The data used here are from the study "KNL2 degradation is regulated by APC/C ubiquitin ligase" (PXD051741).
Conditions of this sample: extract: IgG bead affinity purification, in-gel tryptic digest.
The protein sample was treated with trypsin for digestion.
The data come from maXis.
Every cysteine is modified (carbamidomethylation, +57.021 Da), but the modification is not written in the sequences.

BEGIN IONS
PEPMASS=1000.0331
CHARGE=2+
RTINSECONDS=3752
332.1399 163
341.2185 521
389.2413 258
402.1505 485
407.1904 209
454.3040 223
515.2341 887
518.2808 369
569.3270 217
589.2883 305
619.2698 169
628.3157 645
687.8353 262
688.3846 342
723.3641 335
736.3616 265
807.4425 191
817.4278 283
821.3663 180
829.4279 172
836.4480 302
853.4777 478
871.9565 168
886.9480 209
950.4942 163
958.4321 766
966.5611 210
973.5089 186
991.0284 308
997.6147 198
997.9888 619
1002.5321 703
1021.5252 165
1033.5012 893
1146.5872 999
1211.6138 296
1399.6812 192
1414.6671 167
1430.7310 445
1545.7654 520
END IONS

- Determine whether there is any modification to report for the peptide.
  No.

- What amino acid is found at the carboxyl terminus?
  Residue: lysine (K).

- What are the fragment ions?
  389.2413 (y3), 518.2808 (y4), 688.3846 (y6), 817.4278 (y7), 1033.5012 (y9), 1146.5872 (y10), 1430.7310 (y13), 1545.7654 (y14), 886.9480 (y16(2+)), 341.2185 (b3), 454.3040 (b4), 569.3270 (b5), 853.4777 (b8), 966.5611 (b9), 723.3641 (b7-NH3), 836.4480 (b8-NH3), 991.0284 (precursor-H2O(2+))

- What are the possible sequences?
  - LLNIDGNIISEEGIEELK: near certain, 99%